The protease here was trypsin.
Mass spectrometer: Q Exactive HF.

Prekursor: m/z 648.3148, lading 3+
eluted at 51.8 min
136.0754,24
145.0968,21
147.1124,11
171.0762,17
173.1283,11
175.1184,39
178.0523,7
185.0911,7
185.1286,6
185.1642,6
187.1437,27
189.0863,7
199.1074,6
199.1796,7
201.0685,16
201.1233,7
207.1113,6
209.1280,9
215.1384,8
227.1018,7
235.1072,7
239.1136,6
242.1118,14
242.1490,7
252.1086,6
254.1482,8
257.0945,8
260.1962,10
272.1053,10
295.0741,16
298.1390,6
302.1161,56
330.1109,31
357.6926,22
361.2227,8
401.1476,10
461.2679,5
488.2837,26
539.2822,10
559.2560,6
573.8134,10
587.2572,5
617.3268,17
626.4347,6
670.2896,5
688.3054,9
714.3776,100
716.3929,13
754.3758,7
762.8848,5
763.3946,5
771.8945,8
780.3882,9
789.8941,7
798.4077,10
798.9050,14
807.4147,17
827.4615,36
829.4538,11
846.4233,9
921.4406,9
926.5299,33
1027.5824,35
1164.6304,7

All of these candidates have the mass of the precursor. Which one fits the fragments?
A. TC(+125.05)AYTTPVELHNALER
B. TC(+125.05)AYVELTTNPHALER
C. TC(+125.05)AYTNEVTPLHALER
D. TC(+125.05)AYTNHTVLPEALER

Option D.

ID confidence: confident, 99%
Fragment matches: y6 at 714.3776, a2 at 302.1161, y1 at 175.1184, y7 at 827.4615, y9 at 1027.5824, y8 at 926.5299, b2 at 330.1109, y4 at 488.2837, immonium Y at 136.0754, y6(2+) at 357.6926, y5 at 617.3268, y14(2+) at 807.4147, y14-NH3(2+) at 798.9050, TV-CO internal at 173.1283, y14-H2O(2+) at 798.4077, y10-H2O(2+) at 573.8134, b3 at 401.1476, y3(2+) at 209.1280, y15(2+) at 921.4406, y13(2+) at 771.8945, TV internal at 201.1233, PE internal at 227.1018, AY internal at 235.1072, y10 at 1164.6304, PE-CO internal at 199.1074, HT internal at 239.1136, AY-CO internal at 207.1113, NH internal at 252.1086, AL internal at 185.1286, PEA internal at 298.1390, y13-NH3(2+) at 763.3946, y13-H2O(2+) at 762.8848